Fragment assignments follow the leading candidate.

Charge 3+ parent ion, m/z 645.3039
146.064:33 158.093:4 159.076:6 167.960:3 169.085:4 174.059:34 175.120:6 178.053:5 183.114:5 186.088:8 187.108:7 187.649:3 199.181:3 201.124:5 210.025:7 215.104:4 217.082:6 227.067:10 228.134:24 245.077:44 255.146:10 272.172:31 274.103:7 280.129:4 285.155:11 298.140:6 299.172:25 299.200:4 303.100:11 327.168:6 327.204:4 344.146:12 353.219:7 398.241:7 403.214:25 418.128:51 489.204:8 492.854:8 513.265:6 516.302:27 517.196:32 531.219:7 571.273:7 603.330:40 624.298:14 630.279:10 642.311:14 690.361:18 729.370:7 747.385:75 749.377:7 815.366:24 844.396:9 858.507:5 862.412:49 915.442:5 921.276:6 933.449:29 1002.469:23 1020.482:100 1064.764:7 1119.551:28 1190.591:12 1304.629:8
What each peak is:
  175.120 y1+
  272.172 y2+
  403.214 y3+
  516.302 y4+
  603.330 y5+
  690.361 y6+
  747.385 y7+
  862.412 y8+
  933.449 y9+
  1020.482 y10+
  1119.551 y11+
  1190.591 y12+
  1304.629 y13+
  174.059 b1+
  303.100 b2+
  418.128 b3+
  517.196 b4+
  630.279 b5+
  815.366 b7+
  158.093 y1-NH3+
  255.146 y2-NH3+
  729.370 y7-H2O+
  844.396 y8-H2O+
  915.442 y9-H2O+
  1002.469 y10-H2O+
  146.064 a1+
  489.204 a4+
  159.076 SA internal
  183.114 SI-H2O internal
  186.088 NA internal
  187.108 VS internal
  201.124 SI internal
  215.104 DV internal
  217.082 ED-CO internal
  227.067 ED-H2O internal
  228.134 LN internal
  245.077 ED internal
  274.103 SAD internal
  285.155 NAV internal
  299.172 LNA internal
  327.204 VLN internal
  344.146 EDV internal
  398.241 VLNA internal
Leading candidate: [Acetyl]-MEDVLNAVSADGSSIMPR
P(correct): 99%
Also possible: -
PTMs: acetylation on the N-terminus | Formula: C79H132N22O30S2 | Calculated mass: 1932.8921 Da | Matched intensity: 87% | Bonds covered: 17 of 17 | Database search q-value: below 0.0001 | Precursor neutral mass: 1932.890 Da | Residues whose order the peaks leave open: none

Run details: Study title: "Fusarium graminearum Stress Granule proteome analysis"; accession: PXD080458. The sample originates from Fusarium graminearum. The study characterises heat shock-induced stress granule-like structures in the wheat pathogen Fusarium graminearum, using purification followed by RNA-seq and proteomics. Proteins in the stress granule-enriched fraction were compared with whole-cell lysate under heat shock to find putative stress granule components, such as the mRNA export factor FgYra1. Conditions of this sample: extract: stress granule-enriched fraction. Proteolysis was carried out with trypsin. Measured on Q Exactive.